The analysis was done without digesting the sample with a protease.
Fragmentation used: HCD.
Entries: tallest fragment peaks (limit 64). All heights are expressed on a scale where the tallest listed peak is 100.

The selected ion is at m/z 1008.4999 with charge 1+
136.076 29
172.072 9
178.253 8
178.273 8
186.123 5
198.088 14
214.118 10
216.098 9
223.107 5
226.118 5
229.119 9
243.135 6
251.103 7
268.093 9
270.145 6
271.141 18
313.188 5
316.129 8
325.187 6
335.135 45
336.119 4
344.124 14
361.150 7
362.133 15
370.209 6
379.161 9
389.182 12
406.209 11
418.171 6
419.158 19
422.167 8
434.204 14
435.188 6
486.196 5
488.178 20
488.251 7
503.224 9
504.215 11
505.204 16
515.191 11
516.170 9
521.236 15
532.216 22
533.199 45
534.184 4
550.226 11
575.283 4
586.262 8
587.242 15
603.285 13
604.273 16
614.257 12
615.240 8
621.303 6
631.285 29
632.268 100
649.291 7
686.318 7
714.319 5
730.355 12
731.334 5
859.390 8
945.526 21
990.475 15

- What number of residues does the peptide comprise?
  9 amino acid residues.

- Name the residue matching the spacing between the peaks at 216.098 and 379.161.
  The residue matching the gap of 163.063 is tyrosine (Y), residue mass 163.063.

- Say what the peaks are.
  b2 +QS at 216.098 | b3 +Y at 379.161 | b5 +GN at 550.226 | b6 +V at 649.291 | y2-H2O at 243.135 | b4-H2O at 418.171 | b4-NH3 at 419.158 | b5-H2O at 532.216 | b5-NH3 at 533.199 | b6-H2O at 631.285 | b6-NH3 at 632.268 | b7-H2O at 730.355 | b7-NH3 at 731.334 | b8-H2O at 859.390 | a6 at 621.303 | parent-H2O at 990.475 | int GNV at 271.141 | int NVV at 313.188 | int YGN at 335.135 | int GNVV at 370.209 | int SYGN at 422.167 | int YGNV at 434.204 | Imm-Y at 136.076

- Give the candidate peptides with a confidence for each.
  {"QSYGNVVEL": "99%"}

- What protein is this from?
  Ras GTPase-activating protein-binding protein 1 (G3BP1, Q13283), residues 361 to 369.